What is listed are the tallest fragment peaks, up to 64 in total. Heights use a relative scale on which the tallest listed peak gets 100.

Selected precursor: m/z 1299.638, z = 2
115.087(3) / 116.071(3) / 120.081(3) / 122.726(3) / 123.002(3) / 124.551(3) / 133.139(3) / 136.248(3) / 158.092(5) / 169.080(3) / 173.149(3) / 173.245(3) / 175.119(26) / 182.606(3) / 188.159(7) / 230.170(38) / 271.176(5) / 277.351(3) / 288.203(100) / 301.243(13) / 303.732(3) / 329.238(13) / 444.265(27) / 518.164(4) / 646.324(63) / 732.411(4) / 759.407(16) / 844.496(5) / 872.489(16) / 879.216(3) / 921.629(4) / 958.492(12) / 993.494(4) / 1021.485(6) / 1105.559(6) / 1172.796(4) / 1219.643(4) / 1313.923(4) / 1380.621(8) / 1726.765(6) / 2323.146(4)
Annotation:
y1 +R	175.119
y2 +L	288.203
y10	958.492
y11 +F	1105.559
y16	1726.765
b1 +[TMT6plex]-V	329.238
b2 +D	444.265
b4 +SD	646.324
b5 +I	759.407
b6 +L	872.489
b7 +C[Methylthio]	1021.485
b10 +TEE	1380.621
y1-NH3	158.092
y2-NH3	271.176
a1	301.243
a6	844.496
a7	993.494
immonium F	120.081
tag ion	230.170
Top candidate: [TMT6plex]-VDSDILC[Methylthio]TEEIFPTAGAGTDLR
Posterior probability: 99%
Other possibilities: nothing close
Chemical formula: C108[13C]4H181N26[15N]O39S2
Bond coverage: 11 of 21
Protein: NADH-ubiquinone oxidoreductase 75 kDa subunit, mitochondrial (NDUFS1, G1T359)
Residues: 361-382
Taxon: Oryctolagus cuniculus
Precursor neutral mass: 2597.261 Da

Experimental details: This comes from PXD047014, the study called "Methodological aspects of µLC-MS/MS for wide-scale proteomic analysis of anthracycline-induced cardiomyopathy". The sample under study is from Oryctolagus cuniculus. The sample: strain: New Zealand White; material: left ventricular myocardium; tmt channels: daunorubicin-treated and saline control, 3 animals each. The protease used was trypsin. The mass spectrometer used was Q Exactive, with HCD as the fragmentation method.